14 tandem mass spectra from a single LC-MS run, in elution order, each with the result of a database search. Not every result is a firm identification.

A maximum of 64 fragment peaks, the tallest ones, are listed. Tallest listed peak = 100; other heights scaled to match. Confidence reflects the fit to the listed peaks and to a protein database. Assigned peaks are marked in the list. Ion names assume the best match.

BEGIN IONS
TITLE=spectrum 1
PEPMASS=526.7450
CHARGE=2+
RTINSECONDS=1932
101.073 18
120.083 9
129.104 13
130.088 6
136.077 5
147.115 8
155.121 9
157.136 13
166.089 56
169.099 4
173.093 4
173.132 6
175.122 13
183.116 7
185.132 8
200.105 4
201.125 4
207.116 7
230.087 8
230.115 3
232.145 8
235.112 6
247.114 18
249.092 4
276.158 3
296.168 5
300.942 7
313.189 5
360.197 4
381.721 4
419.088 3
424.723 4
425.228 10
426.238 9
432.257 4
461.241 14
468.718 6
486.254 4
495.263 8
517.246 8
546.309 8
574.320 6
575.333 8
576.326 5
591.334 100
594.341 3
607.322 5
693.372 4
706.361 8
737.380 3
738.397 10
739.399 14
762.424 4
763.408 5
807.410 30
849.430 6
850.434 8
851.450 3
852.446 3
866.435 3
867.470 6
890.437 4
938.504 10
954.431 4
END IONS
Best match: unknown

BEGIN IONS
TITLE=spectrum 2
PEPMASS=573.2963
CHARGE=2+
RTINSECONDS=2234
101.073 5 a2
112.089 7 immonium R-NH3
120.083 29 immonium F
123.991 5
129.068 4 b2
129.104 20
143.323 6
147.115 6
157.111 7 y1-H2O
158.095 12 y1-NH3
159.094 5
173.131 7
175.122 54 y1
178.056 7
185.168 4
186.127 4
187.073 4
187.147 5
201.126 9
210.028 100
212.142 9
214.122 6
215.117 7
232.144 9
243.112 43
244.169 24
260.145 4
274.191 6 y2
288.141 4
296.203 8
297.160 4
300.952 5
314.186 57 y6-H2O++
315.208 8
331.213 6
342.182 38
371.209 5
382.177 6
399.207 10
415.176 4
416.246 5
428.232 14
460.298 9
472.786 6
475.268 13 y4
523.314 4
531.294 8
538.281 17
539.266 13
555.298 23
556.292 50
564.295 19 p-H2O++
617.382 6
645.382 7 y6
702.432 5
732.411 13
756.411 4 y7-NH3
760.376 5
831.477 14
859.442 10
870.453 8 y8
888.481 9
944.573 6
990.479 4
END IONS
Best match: GAFN[-17.0265]QAVNSVR, 0.20; GAFNQ[-17.0265]AVNSVR, 0.20
Localization is not certain.

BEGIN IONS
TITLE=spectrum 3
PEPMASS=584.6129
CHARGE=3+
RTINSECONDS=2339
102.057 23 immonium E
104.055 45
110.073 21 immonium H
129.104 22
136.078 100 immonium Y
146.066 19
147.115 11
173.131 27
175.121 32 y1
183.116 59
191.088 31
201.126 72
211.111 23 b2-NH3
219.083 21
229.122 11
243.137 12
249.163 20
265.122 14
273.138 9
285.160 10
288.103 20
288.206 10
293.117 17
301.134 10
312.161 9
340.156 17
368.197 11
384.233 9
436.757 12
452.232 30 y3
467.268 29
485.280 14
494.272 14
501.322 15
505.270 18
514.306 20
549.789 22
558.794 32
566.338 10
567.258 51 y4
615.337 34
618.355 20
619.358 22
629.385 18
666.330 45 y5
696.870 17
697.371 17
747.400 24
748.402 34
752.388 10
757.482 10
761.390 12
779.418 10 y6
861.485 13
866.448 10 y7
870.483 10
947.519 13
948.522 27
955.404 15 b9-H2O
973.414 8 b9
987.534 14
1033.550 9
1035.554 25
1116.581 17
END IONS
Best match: LNHEGN[+0.9840]GYSLVDYNR, 0.50; LN[+0.9840]HEGNGYSLVDYNR, 0.35
Localization is not certain.
Protein match: Aspartyl/glutamyl-tRNA(Asn/Gln) amidotransferase subunit B (gatB, A0A1D2LXJ6); Location: 130-144

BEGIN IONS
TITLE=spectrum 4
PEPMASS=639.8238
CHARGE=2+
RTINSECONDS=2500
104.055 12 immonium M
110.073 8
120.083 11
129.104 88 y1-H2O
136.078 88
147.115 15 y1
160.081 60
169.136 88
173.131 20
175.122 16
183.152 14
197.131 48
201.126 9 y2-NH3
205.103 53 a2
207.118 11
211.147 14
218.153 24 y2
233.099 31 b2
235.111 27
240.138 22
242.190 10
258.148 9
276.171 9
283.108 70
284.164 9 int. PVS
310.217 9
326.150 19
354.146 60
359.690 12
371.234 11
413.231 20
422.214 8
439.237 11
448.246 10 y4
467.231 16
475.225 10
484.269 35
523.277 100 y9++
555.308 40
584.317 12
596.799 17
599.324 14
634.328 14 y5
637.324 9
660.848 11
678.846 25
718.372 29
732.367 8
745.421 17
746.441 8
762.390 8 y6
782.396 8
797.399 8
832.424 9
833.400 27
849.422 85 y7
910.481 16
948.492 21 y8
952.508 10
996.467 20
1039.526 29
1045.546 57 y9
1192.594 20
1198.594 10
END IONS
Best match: MTPVSQWTEAK picked at isotope +1, 0.99
Molecular formula: C56H88N14O18S; Cleavages seen: 8 of 10; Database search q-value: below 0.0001; Protein match: Transcription-repair-coupling factor (mfd, A0A2X0SDE7); Location: 130-140

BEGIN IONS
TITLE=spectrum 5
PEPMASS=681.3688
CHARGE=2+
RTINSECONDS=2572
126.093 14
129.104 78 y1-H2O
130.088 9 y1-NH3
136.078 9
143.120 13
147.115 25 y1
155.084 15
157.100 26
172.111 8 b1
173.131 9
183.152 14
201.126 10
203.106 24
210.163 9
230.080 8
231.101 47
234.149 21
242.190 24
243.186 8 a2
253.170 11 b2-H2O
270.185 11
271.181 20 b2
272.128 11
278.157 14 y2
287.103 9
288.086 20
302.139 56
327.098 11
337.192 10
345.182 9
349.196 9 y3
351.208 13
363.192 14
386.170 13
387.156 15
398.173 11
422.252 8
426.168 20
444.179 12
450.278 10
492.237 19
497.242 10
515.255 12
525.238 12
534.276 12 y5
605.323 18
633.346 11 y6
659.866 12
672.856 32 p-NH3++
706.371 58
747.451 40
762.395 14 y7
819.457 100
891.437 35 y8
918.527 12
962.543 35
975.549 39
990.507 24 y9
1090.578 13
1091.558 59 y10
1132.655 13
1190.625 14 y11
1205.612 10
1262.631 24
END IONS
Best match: [+43.0058]-KVTVEEVNAAMK, 0.90
Molecular formula: C57H100N16O20S; Cleavages seen: 10 of 11; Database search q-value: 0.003

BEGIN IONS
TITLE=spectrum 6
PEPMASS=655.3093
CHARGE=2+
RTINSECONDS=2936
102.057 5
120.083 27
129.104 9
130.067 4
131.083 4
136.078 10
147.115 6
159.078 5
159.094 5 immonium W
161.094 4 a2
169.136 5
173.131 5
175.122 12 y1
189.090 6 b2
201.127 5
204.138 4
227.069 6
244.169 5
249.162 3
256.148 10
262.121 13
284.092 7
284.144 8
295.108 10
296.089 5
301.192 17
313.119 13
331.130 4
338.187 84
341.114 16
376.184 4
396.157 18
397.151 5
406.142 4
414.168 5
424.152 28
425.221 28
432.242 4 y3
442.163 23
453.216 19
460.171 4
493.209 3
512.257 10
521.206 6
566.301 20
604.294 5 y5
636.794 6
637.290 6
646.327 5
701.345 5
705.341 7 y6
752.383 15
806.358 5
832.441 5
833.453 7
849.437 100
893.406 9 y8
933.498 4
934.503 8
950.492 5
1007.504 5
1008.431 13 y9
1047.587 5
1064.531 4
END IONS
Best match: TSIDGMTGDWAR, 0.90
Molecular formula: C54H84N16O20S; Cleavages seen: 7 of 11; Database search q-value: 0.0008; Protein match: GMP synthase [glutamine-hydrolyzing] (guaA, A0A1D2LS55); Location: 462-473; Termini: one end was not made by the enzyme

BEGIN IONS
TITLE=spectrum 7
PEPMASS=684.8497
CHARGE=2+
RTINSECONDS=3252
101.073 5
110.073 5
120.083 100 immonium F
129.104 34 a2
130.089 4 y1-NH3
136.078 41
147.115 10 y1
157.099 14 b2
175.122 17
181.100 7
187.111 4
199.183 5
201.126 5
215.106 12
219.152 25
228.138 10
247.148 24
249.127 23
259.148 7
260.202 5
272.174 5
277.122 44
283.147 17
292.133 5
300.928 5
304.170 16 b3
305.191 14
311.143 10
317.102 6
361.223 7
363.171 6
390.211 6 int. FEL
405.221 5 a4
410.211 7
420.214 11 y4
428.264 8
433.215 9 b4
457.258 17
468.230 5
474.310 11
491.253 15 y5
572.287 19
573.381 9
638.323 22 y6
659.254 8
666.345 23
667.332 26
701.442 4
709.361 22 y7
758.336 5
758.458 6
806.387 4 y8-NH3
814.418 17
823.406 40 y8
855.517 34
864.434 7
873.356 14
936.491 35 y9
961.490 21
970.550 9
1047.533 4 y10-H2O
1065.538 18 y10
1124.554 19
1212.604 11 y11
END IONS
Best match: GVFELNAFADGTK, 0.99
Molecular formula: C62H93N15O20; Cleavages seen: 9 of 12; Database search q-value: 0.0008; Protein match: Phosphoglycerate kinase (pgk, A0A1D2KJJ8); Location: 320-332; Termini: one end was not made by the enzyme

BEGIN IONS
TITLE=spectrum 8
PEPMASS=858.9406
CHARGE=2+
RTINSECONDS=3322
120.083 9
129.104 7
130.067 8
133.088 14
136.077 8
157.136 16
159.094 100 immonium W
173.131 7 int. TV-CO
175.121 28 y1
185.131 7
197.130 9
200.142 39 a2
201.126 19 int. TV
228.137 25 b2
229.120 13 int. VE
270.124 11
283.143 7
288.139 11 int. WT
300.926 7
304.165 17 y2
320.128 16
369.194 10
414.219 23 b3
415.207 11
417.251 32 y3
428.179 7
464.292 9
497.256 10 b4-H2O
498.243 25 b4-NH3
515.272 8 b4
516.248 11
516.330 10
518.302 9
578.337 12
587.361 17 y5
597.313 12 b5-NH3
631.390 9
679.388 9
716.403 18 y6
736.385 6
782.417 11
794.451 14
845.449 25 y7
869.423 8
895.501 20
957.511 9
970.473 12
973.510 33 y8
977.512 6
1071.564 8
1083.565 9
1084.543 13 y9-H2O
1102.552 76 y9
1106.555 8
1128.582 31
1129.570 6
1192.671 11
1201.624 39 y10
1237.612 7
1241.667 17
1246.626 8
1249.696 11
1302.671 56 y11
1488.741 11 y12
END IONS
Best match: NLWTVEQEEAVIER picked at isotope +1, 0.75; N[+0.9840]LWTVEQEEAVIER, 0.15
The extra dalton could be deamidation or an isotope peak.
Protein match: Pyruvate dehydrogenase E1 component subunit alpha (pdhA, A0A1D2LH44); Location: 310-323

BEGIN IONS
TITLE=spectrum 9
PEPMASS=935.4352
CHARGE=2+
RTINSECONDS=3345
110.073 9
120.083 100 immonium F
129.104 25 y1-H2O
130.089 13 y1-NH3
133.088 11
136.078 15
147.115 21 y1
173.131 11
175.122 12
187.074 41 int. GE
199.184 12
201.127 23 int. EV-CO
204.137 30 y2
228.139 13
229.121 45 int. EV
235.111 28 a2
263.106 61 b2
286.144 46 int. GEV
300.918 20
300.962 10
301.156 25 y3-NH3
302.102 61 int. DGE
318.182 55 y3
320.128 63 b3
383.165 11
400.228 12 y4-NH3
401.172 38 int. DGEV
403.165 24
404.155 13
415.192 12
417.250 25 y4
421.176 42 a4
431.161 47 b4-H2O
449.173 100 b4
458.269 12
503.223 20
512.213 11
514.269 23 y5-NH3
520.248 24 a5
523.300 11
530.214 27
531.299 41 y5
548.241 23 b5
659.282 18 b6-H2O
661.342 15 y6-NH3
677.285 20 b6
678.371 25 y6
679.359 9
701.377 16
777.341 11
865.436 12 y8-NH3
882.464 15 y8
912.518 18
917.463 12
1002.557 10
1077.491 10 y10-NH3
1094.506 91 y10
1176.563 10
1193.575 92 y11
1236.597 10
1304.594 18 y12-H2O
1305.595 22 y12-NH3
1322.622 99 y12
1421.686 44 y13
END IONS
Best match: FDGEVEVN[-17.0265]DGFFNVNGK, 0.55; FDGEVEVNDGFFN[-17.0265]VNGK, 0.10
Localization is not certain.

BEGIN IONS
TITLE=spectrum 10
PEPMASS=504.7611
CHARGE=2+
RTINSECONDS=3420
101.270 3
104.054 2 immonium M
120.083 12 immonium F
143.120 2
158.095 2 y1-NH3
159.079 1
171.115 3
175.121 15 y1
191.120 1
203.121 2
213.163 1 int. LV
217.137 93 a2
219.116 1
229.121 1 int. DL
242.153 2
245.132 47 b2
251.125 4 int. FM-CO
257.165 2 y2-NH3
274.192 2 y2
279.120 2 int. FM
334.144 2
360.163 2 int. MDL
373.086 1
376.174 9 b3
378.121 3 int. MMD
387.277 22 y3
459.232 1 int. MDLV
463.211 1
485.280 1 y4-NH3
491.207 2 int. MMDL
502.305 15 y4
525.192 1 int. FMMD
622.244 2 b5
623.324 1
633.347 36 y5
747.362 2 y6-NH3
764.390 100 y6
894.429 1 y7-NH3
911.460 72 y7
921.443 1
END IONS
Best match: PFMMDLVR, 0.99
Molecular formula: C45H73N11O11S2; Cleavages seen: 7 of 7; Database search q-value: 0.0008; Protein match: Hypoxanthine phosphoribosyltransferase (hpt, A0A1D2L0M0); Location: 46-53; Termini: one end was not made by the enzyme

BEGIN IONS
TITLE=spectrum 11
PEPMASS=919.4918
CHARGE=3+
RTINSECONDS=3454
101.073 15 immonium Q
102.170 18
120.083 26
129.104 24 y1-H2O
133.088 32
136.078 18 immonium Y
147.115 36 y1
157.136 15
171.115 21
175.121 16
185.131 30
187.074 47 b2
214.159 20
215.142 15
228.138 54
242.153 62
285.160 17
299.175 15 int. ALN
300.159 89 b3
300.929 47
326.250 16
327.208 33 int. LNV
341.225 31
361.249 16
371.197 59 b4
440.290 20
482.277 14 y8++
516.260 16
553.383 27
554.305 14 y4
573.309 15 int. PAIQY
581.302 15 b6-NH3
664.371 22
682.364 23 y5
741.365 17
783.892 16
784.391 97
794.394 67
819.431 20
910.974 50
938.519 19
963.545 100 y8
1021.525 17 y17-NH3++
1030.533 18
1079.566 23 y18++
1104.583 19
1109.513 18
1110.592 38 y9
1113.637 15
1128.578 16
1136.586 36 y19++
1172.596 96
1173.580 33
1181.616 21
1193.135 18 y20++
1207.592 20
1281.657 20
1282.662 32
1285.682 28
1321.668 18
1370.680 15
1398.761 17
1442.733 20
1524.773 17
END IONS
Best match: GELALNVQQNHSIQLM[+15.9949]PAIQYLMK picked at isotope +1, 0.85
Molecular formula: C121H199N33O36S2; Cleavages seen: 10 of 23; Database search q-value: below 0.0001; Protein match: tRNA (Adenosine(37)-N6)-threonylcarbamoyltransferase complex dimerization subunit type 1 TsaB (tsaB, A0A1D2L2W7); Location: 25-48

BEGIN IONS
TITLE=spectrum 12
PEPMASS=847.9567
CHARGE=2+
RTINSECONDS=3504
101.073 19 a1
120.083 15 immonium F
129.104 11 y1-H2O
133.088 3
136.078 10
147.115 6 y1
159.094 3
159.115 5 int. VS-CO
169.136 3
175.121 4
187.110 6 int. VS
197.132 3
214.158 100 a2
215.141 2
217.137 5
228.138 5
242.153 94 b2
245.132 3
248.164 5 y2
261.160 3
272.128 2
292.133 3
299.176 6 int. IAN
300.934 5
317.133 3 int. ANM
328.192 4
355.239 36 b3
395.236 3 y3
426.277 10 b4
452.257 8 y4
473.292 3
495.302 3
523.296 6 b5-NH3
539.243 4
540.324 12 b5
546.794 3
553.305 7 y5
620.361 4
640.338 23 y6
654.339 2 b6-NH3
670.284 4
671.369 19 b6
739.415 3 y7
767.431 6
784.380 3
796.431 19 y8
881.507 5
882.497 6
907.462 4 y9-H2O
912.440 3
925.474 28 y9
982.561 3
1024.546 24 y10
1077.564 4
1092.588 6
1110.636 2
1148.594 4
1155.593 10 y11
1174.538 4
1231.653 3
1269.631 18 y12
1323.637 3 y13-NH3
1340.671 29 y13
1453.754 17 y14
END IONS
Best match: [+57.0215]-ALIANMVEGVSTGFTK, 0.70

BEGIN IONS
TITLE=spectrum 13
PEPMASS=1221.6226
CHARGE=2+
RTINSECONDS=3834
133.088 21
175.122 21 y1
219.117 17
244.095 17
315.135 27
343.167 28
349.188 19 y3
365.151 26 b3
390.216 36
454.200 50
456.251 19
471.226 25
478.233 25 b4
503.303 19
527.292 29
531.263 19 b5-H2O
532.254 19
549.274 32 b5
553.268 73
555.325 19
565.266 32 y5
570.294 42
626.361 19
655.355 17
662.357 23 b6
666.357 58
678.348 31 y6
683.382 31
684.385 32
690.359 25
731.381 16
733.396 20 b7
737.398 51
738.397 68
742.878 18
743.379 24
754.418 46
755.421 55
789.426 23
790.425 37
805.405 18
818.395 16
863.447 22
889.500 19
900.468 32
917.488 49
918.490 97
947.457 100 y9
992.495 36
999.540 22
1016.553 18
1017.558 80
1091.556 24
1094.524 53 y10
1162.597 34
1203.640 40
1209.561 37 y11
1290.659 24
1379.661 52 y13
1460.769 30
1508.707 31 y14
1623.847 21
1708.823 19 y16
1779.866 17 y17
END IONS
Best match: SYNLALASLEGLDFPGDISESSR picked at isotope +1, 0.99
Molecular formula: C106H165N27O39; Cleavages seen: 14 of 22; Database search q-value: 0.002; Protein match: o-succinylbenzoate synthase (menC, A0A291BYF5); Location: 300-322

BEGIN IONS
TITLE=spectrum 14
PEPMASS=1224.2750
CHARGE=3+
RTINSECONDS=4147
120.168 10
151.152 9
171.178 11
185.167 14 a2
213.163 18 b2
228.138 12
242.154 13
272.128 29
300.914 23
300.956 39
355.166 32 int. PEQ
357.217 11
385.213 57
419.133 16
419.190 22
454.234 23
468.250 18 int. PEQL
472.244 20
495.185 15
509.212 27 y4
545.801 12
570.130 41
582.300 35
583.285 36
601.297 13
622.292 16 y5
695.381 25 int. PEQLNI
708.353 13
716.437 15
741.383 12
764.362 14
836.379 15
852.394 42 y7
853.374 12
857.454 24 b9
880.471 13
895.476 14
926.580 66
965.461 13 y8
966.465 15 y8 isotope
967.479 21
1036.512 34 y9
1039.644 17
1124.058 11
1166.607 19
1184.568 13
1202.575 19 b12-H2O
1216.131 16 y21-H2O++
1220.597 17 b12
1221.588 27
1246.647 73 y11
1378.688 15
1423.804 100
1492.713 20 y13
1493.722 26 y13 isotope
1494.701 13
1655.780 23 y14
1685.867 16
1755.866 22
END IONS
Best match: IVAQGSTAEMMTPEQLNIVYDMPLAITEIDSC[+57.0215]K picked at isotope +2, 0.70; IVAQGSTAEMMTPEQLN[+0.9840]IVYDMPLAITEIDSC[+57.0215]K picked at isotope +1, 0.15
The extra dalton could be deamidation or an isotope peak.

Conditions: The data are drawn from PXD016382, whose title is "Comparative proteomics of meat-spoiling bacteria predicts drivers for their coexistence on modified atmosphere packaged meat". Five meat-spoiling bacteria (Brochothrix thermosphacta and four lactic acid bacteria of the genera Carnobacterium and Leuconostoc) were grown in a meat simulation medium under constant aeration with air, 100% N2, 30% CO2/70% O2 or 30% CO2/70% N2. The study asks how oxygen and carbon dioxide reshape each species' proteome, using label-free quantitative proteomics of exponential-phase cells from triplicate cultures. Recorded for this sample: material: bacterial cells; medium: meat simulation medium; time: exponential growth phase. The protease here was trypsin. Mass spectrometer: Q Exactive HF-X. Fragmentation method: HCD.